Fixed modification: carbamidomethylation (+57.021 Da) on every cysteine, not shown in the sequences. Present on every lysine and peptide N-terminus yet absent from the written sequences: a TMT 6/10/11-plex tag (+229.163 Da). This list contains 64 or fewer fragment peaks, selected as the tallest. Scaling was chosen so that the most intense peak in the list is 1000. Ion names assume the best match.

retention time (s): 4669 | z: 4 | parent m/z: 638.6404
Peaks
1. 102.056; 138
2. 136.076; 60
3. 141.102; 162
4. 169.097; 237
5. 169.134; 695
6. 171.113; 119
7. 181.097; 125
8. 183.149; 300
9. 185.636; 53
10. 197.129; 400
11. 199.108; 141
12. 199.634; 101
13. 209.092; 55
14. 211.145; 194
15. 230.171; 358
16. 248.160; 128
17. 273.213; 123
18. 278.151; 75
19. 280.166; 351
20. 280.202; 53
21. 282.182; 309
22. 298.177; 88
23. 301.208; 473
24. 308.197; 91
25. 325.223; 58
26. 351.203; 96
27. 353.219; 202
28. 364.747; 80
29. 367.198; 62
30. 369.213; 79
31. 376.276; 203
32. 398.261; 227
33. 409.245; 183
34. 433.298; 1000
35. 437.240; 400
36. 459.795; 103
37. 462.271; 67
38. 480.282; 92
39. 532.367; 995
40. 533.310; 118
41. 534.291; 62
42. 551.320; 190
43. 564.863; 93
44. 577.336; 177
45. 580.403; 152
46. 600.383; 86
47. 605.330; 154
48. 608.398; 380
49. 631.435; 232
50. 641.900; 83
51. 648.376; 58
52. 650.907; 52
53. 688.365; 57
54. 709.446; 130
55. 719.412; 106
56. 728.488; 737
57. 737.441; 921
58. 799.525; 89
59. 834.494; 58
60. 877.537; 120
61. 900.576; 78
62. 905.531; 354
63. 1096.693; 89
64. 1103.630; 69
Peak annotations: 102.056 (E immonium), 141.102 (internal PA-CO), 169.097 (internal PA), 169.134 (internal PV-CO), 171.113 (internal PT-CO), 181.097 (internal PT-H2O), 183.149 (internal PI-CO), 197.129 (internal PV), 199.108 (internal PT), 211.145 (internal PI), 230.171 (cleaved tag), 273.213 (a1), 280.166 (internal PVT-H2O), 282.182 (internal PIA), 298.177 (internal PVT), 301.208 (b1), 308.197 (internal PPI), 353.219 (internal PIAA), 364.747 (y5++), 367.198 (internal PAPT), 369.213 (internal APVT), 376.276 (y1), 398.261 (b2), 409.245 (internal PTPI), 433.298 (y2), 437.240 (internal PPIE), 480.282 (internal PTPIA), 532.367 (y3), 534.291 (internal PPIEP), 551.320 (internal PTPIAA), 577.336 (internal PAPTPI), 580.403 (a4), 605.330 (internal PPIEPA), 608.398 (b4), 631.435 (y4), 709.446 (a5), 728.488 (y5), 737.441 (b5), 799.525 (y6), 834.494 (b6), 877.537 (a7), 900.576 (y7), 905.531 (b7), 1096.693 (y9), 1103.630 (b9)
Peptide call: APPIEPAPTPIAAPVTAPVVGK
Probability: 99%
Modified residues: only the fixed ones
Elemental formula: C114[13C]8H201N25[15N]2O31
Calculated mass: 2550.5191 Da
Error: +5.2 ppm
Explained intensity: 89%
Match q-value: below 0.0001
Source protein: Titin (Ttn, A2ASS6)
Position in protein: 12824-12845
Species: Mus musculus

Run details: Taxonomy: Mus musculus. The sample: material: skeletal muscle. Proteolysis: trypsin. Measured on Q Exactive HF.